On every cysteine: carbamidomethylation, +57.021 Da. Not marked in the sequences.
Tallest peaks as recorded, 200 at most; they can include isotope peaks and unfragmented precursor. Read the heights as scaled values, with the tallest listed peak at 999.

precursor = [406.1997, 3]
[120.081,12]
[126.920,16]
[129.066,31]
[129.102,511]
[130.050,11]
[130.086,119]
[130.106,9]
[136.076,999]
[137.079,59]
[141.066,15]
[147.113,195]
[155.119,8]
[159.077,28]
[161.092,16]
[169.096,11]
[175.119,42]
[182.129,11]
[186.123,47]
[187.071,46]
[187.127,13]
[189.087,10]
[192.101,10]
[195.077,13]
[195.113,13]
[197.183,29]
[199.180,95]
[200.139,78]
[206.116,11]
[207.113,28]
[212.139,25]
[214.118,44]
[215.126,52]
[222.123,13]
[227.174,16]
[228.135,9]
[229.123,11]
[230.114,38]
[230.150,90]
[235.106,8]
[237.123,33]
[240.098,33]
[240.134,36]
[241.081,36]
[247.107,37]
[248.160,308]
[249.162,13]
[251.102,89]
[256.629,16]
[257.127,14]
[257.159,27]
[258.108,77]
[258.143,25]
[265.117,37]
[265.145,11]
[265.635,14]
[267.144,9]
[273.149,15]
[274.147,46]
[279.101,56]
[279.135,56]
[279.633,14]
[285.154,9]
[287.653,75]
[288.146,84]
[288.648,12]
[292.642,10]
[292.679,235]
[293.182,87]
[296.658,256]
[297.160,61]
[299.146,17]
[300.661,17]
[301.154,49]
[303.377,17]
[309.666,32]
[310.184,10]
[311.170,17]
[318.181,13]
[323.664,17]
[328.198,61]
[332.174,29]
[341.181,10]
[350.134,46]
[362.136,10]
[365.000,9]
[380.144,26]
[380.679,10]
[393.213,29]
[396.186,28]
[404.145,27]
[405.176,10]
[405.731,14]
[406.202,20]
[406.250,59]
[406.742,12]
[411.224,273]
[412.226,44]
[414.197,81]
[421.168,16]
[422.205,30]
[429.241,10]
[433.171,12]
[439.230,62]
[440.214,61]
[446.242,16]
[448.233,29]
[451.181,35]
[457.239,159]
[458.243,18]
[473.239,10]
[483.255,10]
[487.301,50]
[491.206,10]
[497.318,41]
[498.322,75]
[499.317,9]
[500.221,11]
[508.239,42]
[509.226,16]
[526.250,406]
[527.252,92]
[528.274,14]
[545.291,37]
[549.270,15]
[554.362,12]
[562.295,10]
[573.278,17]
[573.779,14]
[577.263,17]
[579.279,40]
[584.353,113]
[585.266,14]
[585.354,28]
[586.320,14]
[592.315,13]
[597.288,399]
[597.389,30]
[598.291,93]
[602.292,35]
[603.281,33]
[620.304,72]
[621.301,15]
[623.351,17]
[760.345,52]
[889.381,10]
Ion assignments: 147.11: y1 | 248.16: y2 | 411.22: y3 | 206.12: y3++ | 526.25: y4 | 597.29: y5 | 299.15: y5++ | 760.35: y6 | 380.68: y6++ | 509.23: y8++ | 573.28: y9++ | 200.14: b2 | 328.20: b3 | 457.24: b4 | 229.12: b4++ | 620.30: b5 | 129.10: y1-H2O | 130.09: y1-NH3 | 230.15: y2-H2O | 393.21: y3-H2O | 508.24: y4-H2O | 579.28: y5-H2O | 500.22: y8-H2O++ | 182.13: b2-H2O | 310.18: b3-H2O | 311.17: b3-NH3 | 439.23: b4-H2O | 440.21: b4-NH3 | 602.29: b5-H2O | 603.28: b5-NH3 | 406.20: parent+++ | 159.08: internal-AD-CO | 187.07: internal-AD | 207.11: internal-YA-CO | 230.11: internal-QE-CO | 235.11: internal-YA | 237.12: internal-YT-CO | 240.10: internal-QE-H2O | 247.11: internal-YT-H2O | 257.16: internal-KQ | 258.11: internal-QE | 265.12: internal-YT | 350.13: internal-YAD | 362.14: internal-DYT-H2O | 380.14: internal-DYT | 451.18: internal-ADYT | 549.27: internal-KQEY | 136.08: imm. Y | 130.11: y1-H2O 13C | 137.08: imm. Y 13C | 249.16: y2 13C | 412.23: y3 13C | 458.24: b4 13C | 527.25: y4 13C | 573.78: y9++ 13C | 598.29: y5 13C
Best candidate: AKQEYADYTK
Conf.: secure
Close rivals: none found
Elemental formula: C54H81N13O19 | Monoisotopic mass: 1215.5772 Da | Share of listed intensity explained: 63% | Bond coverage: 9 of 9 | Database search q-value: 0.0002 | From protein: 40S ribosomal protein S6 (RPS6, A0A2B4T0W8) | Precursor neutral mass: 1215.577 Da | Residues whose order the peaks leave open: none

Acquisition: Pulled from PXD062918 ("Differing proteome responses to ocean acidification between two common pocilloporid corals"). Sampled organism(s): Stylophora pistillata. Recorded for this sample: material: whole body tissue; treatment: seawater pCO2 ~940 ppm; time: 62 days; medium: seawater at 28 C; method: Q Exactive HF, label-free. The proteins were cleaved with trypsin. Tandem mass spectra were obtained by HCD.